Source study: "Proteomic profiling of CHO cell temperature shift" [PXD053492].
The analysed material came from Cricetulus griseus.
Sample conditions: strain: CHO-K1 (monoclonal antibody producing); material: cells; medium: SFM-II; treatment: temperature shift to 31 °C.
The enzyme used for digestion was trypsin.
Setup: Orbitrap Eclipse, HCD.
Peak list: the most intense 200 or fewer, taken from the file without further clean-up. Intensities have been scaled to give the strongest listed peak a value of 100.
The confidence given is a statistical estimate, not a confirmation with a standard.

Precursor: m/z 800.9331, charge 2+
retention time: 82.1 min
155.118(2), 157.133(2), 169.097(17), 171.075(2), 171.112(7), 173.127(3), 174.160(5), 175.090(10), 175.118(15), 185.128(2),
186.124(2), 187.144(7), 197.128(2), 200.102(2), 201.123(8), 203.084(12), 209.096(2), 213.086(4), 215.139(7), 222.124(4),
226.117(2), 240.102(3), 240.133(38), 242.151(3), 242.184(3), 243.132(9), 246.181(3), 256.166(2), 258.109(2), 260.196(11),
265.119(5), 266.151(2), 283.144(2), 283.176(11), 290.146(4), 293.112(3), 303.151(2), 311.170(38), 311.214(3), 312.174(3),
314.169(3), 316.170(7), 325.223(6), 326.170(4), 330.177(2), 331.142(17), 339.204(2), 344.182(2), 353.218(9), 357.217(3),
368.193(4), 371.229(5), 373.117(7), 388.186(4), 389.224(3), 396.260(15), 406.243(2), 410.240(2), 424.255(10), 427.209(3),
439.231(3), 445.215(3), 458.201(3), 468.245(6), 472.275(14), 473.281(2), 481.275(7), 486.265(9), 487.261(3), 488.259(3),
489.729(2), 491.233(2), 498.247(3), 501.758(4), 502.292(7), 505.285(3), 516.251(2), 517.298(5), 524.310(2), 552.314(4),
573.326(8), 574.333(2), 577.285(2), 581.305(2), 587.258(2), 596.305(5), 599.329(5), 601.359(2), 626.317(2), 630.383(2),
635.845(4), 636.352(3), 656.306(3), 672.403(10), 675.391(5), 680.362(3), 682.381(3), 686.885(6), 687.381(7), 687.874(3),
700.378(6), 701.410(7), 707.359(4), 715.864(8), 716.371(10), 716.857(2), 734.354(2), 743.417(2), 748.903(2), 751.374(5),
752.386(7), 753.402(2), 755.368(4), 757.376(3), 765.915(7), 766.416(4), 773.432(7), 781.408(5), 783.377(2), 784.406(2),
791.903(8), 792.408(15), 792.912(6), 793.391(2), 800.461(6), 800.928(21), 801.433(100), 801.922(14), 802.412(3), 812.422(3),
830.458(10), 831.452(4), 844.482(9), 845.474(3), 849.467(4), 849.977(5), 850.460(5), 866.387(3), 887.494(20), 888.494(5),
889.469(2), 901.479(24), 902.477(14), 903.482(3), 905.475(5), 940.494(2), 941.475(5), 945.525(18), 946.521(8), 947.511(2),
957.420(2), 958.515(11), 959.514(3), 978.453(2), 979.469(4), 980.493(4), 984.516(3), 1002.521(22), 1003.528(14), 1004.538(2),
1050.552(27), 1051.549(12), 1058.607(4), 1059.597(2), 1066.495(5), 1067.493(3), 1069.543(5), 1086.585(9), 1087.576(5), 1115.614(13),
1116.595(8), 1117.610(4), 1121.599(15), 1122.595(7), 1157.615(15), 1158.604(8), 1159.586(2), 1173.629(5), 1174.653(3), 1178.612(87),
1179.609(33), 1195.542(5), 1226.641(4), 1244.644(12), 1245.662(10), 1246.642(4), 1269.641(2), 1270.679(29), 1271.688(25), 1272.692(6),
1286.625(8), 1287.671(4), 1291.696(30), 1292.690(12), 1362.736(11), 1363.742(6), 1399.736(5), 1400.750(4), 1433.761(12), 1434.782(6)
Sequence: DLKEITPEGLQMVK
Match confidence: good
Monoisotopic mass: 1599.8542 Da | Share of listed intensity explained: 15% | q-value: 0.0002 | Order not fixed by the main ion series: P7-E8, G9-L10, Q11-M12, V13-K14
Marked peaks: y8 at 901.48, y9 at 1002.52, prec²⁺ at 800.93, prec-NH3²⁺ at 792.41, y8 M+1 at 902.48, y9 M+1 at 1003.53, y10 at 1115.61, y11 at 1244.64, b4 at 486.27, a2 at 201.12, y12²⁺ M+1 at 687.38, b4-H2O at 468.25, y12²⁺ at 686.89, b6 at 700.38, prec-NH3²⁺ M+1 at 792.91, b5 at 599.33, y6 at 675.39, y11-H2O at 1226.64, y9²⁺ at 501.76, y8 M+2 at 903.48, y4-NH3 at 488.26, b3 at 357.22, b6-H2O at 682.38, y9-H2O at 984.52, y2 at 246.18, y4 at 505.29, b3-H2O at 339.20, y9 M+2 at 1004.54, y13²⁺ at 743.42
Apparently also in the isolation window: APAAIGAYSQAVLVDR/2 at m/z 801.43, with b2 at 169.10, y1 at 175.12, b3 at 240.13, y2 at 290.15, b4 at 311.17, b5 at 424.26, b6 at 481.28, y4 at 502.29, b7 at 552.31, y6 at 672.40, y7 at 800.46, y8 at 887.49, y9 at 1050.55, y11 at 1178.61, y12 at 1291.70, y13 at 1362.74, y14 at 1433.76